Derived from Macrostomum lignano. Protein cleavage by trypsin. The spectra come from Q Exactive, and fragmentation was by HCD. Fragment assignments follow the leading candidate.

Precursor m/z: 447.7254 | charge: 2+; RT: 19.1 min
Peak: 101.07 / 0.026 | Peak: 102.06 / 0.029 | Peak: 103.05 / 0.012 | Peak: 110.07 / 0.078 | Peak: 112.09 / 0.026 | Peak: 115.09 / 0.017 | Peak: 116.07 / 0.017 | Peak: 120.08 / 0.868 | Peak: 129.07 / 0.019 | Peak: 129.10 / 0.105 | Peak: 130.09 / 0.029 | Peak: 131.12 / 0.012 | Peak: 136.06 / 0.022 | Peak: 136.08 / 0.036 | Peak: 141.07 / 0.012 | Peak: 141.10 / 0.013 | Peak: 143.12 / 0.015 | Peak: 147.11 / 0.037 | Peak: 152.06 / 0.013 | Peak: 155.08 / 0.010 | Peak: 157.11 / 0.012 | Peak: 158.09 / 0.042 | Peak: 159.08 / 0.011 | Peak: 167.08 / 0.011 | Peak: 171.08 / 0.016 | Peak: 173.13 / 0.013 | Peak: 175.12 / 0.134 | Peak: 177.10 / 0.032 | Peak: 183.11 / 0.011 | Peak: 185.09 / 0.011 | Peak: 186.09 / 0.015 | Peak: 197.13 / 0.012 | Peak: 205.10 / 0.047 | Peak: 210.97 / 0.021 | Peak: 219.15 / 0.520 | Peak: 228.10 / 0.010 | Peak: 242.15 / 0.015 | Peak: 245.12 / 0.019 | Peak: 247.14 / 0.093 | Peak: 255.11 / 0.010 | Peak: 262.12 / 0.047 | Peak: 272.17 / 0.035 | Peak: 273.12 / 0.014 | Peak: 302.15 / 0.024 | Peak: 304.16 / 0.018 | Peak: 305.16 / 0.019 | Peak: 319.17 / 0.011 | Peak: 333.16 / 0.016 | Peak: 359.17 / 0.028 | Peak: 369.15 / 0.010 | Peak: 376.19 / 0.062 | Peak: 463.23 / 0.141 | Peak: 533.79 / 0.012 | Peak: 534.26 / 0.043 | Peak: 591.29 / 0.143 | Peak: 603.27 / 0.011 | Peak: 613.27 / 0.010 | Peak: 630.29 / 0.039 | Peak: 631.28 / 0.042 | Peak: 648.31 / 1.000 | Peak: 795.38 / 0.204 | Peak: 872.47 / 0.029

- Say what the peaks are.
  175.12: y1, 319.17: y3, 376.19: y4, 463.23: y5, 534.26: y6, 591.29: y7, 648.31: y8, 795.38: y9, 247.14: b2, 304.16: b3, 157.11: y1-H2O, 158.09: y1-NH3, 245.12: y2-NH3, 302.15: y3-NH3, 359.17: y4-NH3, 630.29: y8-H2O, 631.28: y8-NH3, 219.15: a2, 101.07: internal-GA-CO, 129.07: internal-GA, 141.07: internal-AS-H2O, 159.08: internal-AS, 177.10: internal-FG-CO, 186.09: internal-GGA, 205.10: internal-FG, 262.12: internal-FGG, 273.12: internal-GGAS, 333.16: internal-FGGA, 112.09: imm(R-NH3), 120.08: imm(F)

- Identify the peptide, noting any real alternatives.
  VFGGASGGSR
Probability correct: 99%

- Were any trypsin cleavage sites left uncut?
  Missed sites: 0.